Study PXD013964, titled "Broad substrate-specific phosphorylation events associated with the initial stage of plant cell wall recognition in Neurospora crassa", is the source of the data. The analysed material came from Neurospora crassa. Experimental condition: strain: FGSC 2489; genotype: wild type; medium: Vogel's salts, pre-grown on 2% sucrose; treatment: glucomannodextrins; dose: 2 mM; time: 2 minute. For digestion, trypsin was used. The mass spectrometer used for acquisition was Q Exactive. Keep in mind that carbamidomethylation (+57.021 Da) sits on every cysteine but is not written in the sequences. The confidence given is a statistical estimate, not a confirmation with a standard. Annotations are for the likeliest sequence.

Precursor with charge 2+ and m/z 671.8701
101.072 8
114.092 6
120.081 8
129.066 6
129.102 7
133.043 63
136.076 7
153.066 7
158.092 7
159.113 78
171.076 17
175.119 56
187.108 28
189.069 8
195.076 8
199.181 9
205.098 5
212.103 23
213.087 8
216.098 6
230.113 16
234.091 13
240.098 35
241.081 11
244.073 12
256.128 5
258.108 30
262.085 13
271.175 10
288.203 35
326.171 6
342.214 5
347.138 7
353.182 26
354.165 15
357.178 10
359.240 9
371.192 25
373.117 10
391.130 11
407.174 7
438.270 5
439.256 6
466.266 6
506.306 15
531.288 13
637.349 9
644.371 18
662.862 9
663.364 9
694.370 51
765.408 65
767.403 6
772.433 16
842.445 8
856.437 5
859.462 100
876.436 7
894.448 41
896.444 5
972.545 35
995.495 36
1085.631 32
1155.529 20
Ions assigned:
m/z 175.12: y1
m/z 288.20: y2
m/z 531.29: y4
m/z 644.37: y5
m/z 772.43: y6
m/z 859.46: y7
m/z 972.55: y8
m/z 1085.63: y9
m/z 258.11: b2
m/z 371.19: b3
m/z 158.09: y1-NH3
m/z 271.18: y2-NH3
m/z 240.10: b2-H2O
m/z 241.08: b2-NH3
m/z 353.18: b3-H2O
m/z 354.17: b3-NH3
m/z 466.27: b4-H2O
m/z 101.07: a1
m/z 230.11: a2
m/z 662.86: prec-H2O++
m/z 216.10: internal SQ
m/z 357.18: internal LNE
m/z 663.36: prec-H2O++ isotope
Call: QELISQLNEIR
Est. probability: 99%
Could also be: -
Explained intensity: 44%
Bonds covered: 8 of 10
Protein's organism: Neurospora crassa
Observed mass: 1341.726 Da
Stretches of unproven order: Q1-E2, N8-E9